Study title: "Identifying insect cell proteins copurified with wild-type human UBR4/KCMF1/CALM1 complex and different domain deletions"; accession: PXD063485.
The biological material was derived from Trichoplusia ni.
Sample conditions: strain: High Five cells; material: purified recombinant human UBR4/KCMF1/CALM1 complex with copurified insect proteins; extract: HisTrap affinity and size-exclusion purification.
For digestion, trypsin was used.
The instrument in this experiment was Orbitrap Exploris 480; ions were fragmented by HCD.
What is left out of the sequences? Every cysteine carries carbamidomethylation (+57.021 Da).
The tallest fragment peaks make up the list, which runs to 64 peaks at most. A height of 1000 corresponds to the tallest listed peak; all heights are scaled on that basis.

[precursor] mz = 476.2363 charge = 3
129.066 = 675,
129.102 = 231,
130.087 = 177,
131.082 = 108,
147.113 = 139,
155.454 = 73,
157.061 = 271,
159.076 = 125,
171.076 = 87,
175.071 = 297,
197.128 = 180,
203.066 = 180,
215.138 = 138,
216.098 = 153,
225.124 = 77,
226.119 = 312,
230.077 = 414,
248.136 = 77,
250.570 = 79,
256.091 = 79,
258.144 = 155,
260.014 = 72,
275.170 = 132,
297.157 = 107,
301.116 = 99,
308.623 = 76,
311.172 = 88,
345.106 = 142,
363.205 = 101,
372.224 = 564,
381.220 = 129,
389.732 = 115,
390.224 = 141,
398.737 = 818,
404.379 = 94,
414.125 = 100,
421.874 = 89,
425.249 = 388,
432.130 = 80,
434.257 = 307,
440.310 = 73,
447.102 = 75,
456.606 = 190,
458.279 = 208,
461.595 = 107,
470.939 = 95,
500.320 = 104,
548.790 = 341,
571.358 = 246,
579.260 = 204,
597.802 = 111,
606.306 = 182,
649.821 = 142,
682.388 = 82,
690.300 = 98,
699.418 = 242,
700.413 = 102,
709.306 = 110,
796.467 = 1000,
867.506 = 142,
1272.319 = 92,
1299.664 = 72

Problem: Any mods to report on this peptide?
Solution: Nope.

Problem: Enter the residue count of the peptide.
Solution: The peptide has 15 residues.

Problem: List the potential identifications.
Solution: GASDGGDAPQAKPQK (confident)

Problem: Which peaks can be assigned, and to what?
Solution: 796.467: y7; 398.737: y7++; 129.066: b2; 372.224: y3; 230.077: internal DGG; 425.249: internal PQAK; 548.790: y11++; 226.119: internal PQ; 434.257: y8++; 175.071: internal SD-CO; 571.358: y5; 699.418: y6; 129.102: y1-H2O; 606.306: y12++; 203.066: internal SD; 130.087: y1-NH3; 258.144: y2-NH3; 216.098: b3; 867.506: y8; 649.821: y13++; 345.106: internal DGGD; 390.224: y7-NH3++; 147.113: y1; 275.170: y2; 159.076: internal AS; 131.082: internal AS-CO; 297.157: internal APQ; 500.320: y4; 301.116: internal GGDA; 682.388: y6-NH3

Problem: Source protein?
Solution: Translation initiation factor eIF2B subunit delta (LOC113496780, A0A7E5VUG7), residues 195 to 209.

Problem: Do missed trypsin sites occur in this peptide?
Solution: Missed sites: 0.

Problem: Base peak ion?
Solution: For m/z 796.467, the assignment is y7: the last 7 residues (PQAKPQK), charge 1+.